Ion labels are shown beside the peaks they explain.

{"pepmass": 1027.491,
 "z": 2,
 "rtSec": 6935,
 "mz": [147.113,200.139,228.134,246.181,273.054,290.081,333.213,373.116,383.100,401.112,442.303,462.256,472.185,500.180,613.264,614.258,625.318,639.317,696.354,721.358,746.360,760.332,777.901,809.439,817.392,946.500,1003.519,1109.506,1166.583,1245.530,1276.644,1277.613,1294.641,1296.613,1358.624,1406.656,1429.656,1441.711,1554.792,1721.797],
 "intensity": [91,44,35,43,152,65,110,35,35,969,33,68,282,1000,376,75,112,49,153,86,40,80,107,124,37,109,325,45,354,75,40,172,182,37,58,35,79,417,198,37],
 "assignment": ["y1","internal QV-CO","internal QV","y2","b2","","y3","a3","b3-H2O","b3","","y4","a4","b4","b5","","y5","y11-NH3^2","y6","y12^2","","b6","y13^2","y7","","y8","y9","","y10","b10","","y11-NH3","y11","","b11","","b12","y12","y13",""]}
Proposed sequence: C[Pyro-carbamidomethyl]EQVLFQYGHLAYESVK
ID confidence: more likely than not
Close rivals: none close
Measured neutral mass: 2052.967 Da

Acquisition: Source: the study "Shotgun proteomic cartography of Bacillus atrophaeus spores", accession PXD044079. The sample derives from Bacillus atrophaeus ATCC 9372. The sample: strain: ATCC 9372; material: spores; extract: SDS-PAGE single band, trypsin digest. Proteolysis was carried out with trypsin. The spectra were recorded on Q Exactive HF.